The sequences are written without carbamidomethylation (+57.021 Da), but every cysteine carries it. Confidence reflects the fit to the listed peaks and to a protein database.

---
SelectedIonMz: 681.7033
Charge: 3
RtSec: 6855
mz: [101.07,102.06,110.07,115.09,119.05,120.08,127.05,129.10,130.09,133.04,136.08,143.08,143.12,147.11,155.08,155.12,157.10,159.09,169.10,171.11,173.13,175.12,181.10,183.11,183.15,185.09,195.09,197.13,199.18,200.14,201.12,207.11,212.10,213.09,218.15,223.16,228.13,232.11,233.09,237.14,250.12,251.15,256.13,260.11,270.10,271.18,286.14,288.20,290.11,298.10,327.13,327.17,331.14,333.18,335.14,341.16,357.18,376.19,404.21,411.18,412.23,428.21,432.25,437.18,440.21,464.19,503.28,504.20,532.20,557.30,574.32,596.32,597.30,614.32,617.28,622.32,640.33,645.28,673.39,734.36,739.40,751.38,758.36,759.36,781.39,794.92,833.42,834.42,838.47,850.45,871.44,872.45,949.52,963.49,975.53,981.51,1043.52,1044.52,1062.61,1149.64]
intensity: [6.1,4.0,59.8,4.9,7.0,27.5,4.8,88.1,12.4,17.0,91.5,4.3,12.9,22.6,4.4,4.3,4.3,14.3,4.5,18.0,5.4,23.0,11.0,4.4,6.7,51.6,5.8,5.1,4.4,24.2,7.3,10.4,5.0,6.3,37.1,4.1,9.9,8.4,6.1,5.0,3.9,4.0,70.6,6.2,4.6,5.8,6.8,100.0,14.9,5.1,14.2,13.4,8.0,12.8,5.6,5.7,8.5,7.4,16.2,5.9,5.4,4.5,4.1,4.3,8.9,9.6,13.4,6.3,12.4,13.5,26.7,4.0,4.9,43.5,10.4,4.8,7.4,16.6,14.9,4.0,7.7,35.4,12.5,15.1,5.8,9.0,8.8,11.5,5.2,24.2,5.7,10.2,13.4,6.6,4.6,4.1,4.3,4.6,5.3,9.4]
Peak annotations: 175.12 y1 | 288.20 y2 | 557.30 y5 | 614.32 y6 | 751.38 y7 | 376.19 y7++ | 850.45 y8 | 949.52 y9 | 1062.61 y10 | 1149.64 y11 | 781.39 b8 | 981.51 b10 | 271.18 y2-NH3 | 596.32 y6-H2O | 597.30 y6-NH3 | 734.36 y7-NH3 | 833.42 y8-NH3 | 212.10 internal GPG | 286.14 internal GDL | 327.13 internal GPGD | 110.07 immonium H
Interpretation: (carb)-AAAAKPNNLSLVVHGPGDLR (confidence 90%)
Modified residues: carbamylation on the N-terminus
Chemical formula: C88H147N29O27
Calculated monoisotopic mass: 2042.1021 Da
Matched intensity: 29%

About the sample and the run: The sample is from Homo sapiens. The sample: strain: ZR-75-1; material: cultured breast cancer cells; health: breast carcinoma cell line; method: label-free LC-MS/MS, Q Exactive. Digested with trypsin. The fragmentation method was HCD.